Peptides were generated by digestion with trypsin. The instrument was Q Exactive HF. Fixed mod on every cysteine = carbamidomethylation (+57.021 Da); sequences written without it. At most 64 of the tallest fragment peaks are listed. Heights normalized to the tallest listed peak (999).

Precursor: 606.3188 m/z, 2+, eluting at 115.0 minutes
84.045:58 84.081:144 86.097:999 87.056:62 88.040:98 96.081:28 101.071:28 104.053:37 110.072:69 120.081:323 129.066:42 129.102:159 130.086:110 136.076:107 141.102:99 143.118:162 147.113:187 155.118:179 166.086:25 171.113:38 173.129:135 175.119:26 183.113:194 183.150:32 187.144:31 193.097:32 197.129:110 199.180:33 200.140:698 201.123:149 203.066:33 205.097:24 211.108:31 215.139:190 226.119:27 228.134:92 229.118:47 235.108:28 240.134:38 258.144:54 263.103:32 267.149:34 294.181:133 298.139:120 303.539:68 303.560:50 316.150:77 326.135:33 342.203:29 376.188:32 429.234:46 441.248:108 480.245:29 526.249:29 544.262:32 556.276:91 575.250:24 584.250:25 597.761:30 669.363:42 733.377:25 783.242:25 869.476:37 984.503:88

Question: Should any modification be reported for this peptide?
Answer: No, none to report.

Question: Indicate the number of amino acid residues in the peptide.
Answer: The peptide has 10 residues.

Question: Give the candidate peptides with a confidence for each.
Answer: NIDSLLDFFK, 99%

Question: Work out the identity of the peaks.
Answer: 147.113: y1, 294.181: y2, 441.248: y3, 556.276: y4, 669.363: y5, 869.476: y7, 984.503: y8, 228.134: b2, 129.102: y1-H2O, 130.086: y1-NH3, 211.108: b2-NH3, 326.135: b3-NH3, 526.249: b5-NH3, 87.056: a1, 200.140: a2, 173.129: internal SL-CO, 183.113: internal SL-H2O, 201.123: internal SL, 203.066: internal DS, 229.118: internal ID, 235.108: internal DF-CO, 263.103: internal DF, 298.139: internal IDS-H2O, 316.150: internal IDS, 342.203: internal LLD, 376.188: internal LDF, 429.234: internal IDSL, 84.081: K-NH3 immonium, 86.097: L/I immonium, 88.040: D immonium, 120.081: F immonium

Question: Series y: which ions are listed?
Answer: y1, y2, y3, y4, y5, y7 and y8.

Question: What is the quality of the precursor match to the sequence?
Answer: The error is -0.3 ppm relative to the theoretical m/z of 606.3190.

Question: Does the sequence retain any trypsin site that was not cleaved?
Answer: None.

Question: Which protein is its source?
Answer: Redox-sensing transcriptional repressor Rex (rex, P60385), residues 67 to 76.